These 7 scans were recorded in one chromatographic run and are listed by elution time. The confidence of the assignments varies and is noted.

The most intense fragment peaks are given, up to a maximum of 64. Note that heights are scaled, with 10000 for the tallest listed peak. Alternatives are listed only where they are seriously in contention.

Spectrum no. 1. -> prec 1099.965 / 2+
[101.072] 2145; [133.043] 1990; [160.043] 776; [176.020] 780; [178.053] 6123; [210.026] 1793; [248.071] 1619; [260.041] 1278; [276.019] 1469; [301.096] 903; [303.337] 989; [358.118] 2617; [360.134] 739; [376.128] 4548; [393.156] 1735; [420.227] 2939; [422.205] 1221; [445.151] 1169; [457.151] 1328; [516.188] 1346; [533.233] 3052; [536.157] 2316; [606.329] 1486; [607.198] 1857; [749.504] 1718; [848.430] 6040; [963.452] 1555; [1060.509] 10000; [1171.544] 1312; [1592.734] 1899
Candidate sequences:
1) C[Carbamidomethyl]SQC[Carbamidomethyl]APGSYQPN[Deamidated]GGQSVC[Carbamidomethyl]IK, probability 0.90
Cleavages seen: 9 of 19
Observed mass: 2197.915 Da
Fragment annotation: 101.072: imm. Q, 133.043: a1, 248.071: b2, 358.118: b3-H2O, 360.134: int QC[Carbamidomethyl]A, 376.128: b3, 420.227: y3, 533.233: int PGSYQ, 536.157: b4, 606.329: y5, 607.198: b5, 848.430: y8, 963.452: y9, 1060.509: y10, 1171.544: y11-NH3, 1592.734: y15

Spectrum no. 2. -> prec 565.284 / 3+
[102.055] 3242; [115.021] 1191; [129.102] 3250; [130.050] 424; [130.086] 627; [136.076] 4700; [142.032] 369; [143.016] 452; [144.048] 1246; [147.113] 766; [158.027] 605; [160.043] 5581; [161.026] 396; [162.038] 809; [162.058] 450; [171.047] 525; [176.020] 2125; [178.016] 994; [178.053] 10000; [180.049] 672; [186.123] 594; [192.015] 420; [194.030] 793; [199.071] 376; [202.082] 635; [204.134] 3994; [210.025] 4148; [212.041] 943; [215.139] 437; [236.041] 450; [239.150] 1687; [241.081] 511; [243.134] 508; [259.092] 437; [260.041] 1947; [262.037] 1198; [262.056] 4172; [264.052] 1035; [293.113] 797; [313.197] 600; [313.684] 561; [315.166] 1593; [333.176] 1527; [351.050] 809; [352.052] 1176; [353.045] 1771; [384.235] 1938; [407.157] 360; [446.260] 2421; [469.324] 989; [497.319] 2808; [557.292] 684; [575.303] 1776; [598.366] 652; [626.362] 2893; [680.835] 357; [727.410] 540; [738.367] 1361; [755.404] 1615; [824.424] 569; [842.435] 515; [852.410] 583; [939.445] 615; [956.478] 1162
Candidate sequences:
1) [Carbamidomethyl]-VRALEESNYELEGK, probability 0.65
2) other, probability 0.35
Observed mass: 1692.830 Da
Fragment annotation: 102.055: imm. E, 129.102: a1, 130.086: y1-NH3, 136.076: imm. Y, 147.113: y1, 186.123: y2-H2O, 204.134: y2, 313.197: b2, 313.684: b5²⁺, 315.166: y3-H2O, 333.176: y3, 384.235: b3, 407.157: int NYE, 446.260: y4, 469.324: a4, 497.319: b4, 557.292: y5-H2O, 575.303: y5, 598.366: a5, 626.362: b5, 727.410: a6, 738.367: y6, 755.404: b6, 824.424: b7-H2O, 842.435: b7, 852.410: y7, 939.445: y8, 956.478: b8

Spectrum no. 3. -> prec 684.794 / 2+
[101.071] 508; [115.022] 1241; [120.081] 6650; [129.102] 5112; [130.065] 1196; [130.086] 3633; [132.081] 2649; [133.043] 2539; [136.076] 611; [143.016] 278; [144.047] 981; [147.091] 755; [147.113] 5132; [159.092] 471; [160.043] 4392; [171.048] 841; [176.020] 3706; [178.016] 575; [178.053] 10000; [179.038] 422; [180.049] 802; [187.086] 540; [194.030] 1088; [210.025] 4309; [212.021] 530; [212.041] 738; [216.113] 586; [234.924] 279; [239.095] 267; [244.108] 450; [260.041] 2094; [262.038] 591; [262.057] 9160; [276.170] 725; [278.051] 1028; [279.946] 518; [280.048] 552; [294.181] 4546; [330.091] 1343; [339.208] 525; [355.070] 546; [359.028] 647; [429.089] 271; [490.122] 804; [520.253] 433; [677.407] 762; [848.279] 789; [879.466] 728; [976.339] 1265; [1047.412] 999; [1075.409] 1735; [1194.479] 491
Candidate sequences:
1) C[Pyro-carbamidomethyl]WC[Carbamidomethyl]SDRQVFK, probability 0.75
2) other, probability 0.25
Observed mass: 1367.573 Da
Fragment annotation: 101.071: imm. Q, 120.081: imm. F, 129.102: y1-H2O, 130.086: y1-NH3, 133.043: imm. C(cam), 147.113: y1, 159.092: imm. W, 276.170: y2-H2O, 294.181: y2, 330.091: b2, 339.208: y5²⁺, 490.122: b3, 520.253: y8²⁺, 677.407: y5, 848.279: b6, 879.466: y7, 976.339: b7, 1047.412: a8, 1075.409: b8

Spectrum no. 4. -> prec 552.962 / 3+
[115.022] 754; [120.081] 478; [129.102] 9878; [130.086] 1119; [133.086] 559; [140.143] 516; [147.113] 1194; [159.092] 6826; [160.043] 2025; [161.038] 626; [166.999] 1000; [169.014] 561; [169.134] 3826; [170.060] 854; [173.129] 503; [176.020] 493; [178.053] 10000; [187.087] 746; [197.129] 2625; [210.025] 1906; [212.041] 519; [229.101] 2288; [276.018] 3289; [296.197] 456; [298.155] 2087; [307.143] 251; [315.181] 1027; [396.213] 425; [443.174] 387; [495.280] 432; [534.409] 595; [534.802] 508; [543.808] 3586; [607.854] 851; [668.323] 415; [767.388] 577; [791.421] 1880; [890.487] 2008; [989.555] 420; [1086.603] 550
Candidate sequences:
1) C[Pyro-carbamidomethyl]IWKPVVTNRLC[Carbamidomethyl]K, probability 0.70
2) other, probability 0.30
Observed mass: 1655.864 Da
Fragment annotation: 129.102: y1-H2O, 130.086: y1-NH3, 147.113: y1, 159.092: imm. W, 229.101: a2, 296.197: int PVV, 307.143: y2, 396.213: y6²⁺, 443.174: b3, 495.280: y8²⁺, 534.802: y9-H2O²⁺, 543.808: y9²⁺, 607.854: y10²⁺, 668.323: b5, 767.388: b6, 791.421: y6, 890.487: y7, 989.555: y8, 1086.603: y9

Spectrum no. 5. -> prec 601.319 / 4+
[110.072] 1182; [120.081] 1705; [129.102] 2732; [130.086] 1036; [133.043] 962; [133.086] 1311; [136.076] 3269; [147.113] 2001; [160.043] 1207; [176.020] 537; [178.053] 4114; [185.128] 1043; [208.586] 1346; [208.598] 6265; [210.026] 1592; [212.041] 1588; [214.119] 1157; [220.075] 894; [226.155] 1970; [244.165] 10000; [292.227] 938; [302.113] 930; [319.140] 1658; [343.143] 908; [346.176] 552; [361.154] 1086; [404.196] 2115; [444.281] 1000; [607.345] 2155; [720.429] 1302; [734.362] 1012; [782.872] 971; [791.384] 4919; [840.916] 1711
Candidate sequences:
1) C[Carbamidomethyl]SLLHSHIRTFDNVIYSIPK at M+2, probability 0.90
Cleavages seen: 8 of 19
Observed mass: 2401.247 Da (M+2 peak)
Fragment annotation: 110.072: imm. H, 120.081: imm. F, 129.102: y1-H2O, 130.086: y1-NH3, 133.043: a1, 136.076: imm. Y, 147.113: y1, 214.119: int NV, 220.075: a2, 226.155: y2-H2O, 244.165: y2, 343.143: b3-H2O, 361.154: b3, 444.281: y4, 607.345: y5, 720.429: y6, 734.362: b12²⁺, 782.872: b13-NH3²⁺, 791.384: b13²⁺, 840.916: b14²⁺

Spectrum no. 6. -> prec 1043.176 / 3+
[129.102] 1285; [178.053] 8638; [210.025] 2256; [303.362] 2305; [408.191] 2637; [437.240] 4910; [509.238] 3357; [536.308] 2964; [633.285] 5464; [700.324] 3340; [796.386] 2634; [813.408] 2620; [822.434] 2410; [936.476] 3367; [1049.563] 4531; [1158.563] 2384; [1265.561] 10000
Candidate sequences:
1) SDANAALGLPPIEVSAQNIPC[Carbamidomethyl]GSQQVTC[Carbamidomethyl]TK at M+1, probability 0.55
2) other, probability 0.45
Observed mass: 3126.506 Da (M+1 peak)
Fragment annotation: 129.102: y1-H2O, 408.191: y3, 437.240: int PPIE, 509.238: y4, 536.308: int PPIEV, 633.285: y11²⁺, 700.324: b8, 796.386: b9-NH3, 813.408: b9, 1265.561: y11

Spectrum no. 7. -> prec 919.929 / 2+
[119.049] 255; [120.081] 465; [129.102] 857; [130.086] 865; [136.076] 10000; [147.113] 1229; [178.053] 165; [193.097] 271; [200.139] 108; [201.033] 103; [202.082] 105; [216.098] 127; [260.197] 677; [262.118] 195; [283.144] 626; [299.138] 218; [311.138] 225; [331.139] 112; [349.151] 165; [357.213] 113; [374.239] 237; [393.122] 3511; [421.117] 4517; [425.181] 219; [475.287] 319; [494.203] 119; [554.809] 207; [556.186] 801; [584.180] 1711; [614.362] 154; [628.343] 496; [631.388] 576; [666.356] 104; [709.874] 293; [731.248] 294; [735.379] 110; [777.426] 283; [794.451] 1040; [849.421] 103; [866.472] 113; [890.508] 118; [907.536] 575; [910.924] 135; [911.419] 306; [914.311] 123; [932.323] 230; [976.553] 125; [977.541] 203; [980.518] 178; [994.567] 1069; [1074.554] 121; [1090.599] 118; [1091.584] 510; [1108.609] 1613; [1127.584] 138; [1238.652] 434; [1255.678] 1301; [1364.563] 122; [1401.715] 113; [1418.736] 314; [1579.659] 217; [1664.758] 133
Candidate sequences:
1) C[Pyro-carbamidomethyl]GGYYFNSIYRTNLK, probability 0.75
2) other, probability 0.25
Observed mass: 1837.843 Da
Fragment annotation: 120.081: imm. F, 129.102: y1-H2O, 130.086: y1-NH3, 136.076: imm. Y, 147.113: y1, 201.033: b2, 202.082: int NS, 216.098: int TN, 260.197: y2, 262.118: int FN, 283.144: int YF-CO, 311.138: int YF, 331.139: int FNS-H2O, 349.151: int FNS, 357.213: y3-NH3, 374.239: y3, 393.122: a4, 421.117: b4, 425.181: int YFN, 475.287: y4, 554.809: y9²⁺, 556.186: a5, 584.180: b5, 614.362: y5-NH3, 628.343: y10²⁺, 631.388: y5, 709.874: y11²⁺, 731.248: b6, 777.426: y6-NH3, 794.451: y6, 890.508: y7-NH3, 907.536: y7, 910.924: prec-H2O²⁺, 911.419: prec-NH3²⁺, 914.311: b8-H2O, 932.323: b8, 976.553: y8-H2O, 977.541: y8-NH3, 994.567: y8, 1090.599: y9-H2O, 1091.584: y9-NH3, 1108.609: y9, 1238.652: y10-NH3, 1255.678: y10, 1364.563: b11, 1401.715: y11-NH3, 1418.736: y11, 1579.659: b13

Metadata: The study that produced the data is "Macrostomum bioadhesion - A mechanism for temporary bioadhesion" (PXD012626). The sample is from Macrostomum lignano. Sample conditions: strain: DV1; material: adhesive footprints. The digesting enzyme was trypsin. Peptides were fragmented with HCD and the spectra were recorded on Q Exactive.